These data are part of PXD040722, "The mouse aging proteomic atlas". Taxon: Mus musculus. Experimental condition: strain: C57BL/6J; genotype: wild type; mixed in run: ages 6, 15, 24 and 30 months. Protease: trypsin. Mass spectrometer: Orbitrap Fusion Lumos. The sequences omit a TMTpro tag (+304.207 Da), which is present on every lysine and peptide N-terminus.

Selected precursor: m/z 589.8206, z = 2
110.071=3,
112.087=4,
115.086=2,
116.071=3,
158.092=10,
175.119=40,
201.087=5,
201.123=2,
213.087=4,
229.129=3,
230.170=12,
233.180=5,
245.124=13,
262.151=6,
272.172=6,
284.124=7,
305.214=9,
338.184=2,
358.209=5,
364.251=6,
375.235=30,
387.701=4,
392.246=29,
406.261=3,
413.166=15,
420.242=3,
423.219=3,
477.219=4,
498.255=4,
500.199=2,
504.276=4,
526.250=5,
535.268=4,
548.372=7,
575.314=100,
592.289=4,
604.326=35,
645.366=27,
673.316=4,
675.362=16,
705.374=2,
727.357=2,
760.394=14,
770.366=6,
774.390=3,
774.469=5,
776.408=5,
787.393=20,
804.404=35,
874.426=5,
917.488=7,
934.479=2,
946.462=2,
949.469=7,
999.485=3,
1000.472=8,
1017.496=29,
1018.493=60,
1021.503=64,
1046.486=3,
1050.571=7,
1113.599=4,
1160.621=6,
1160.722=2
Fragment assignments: imm R-17 (112.087), y1-17 (158.092), y1 (175.119), int AE (201.087), int LS (201.123), int PD (213.087), y2-17 (245.124), y2 (262.151), int PDA (284.124), whole tag (305.214), y3-17 (358.209), a1 (364.251), y3 (375.235), b1 (392.246), int PDAE (413.166), y4 (504.276), int PDAEL (526.250), y5 (575.314), b3 (604.326), y6-17 (673.316), b4 (675.362), y7-17 (770.366), a5 (776.408), y7 (787.393), b5 (804.404), b6 (917.488)
Interpretation: SPDAELSR 99%
Molecular formula: C43[13C]7H84N12[15N]2O18; Precursor mass error: +0.2 ppm; Share of listed intensity explained: 56%; Cleavages seen: 6 of 7; From protein: D-aspartate oxidase (Ddo, Q922Z0); Residues: 245-252; Organism: Mus musculus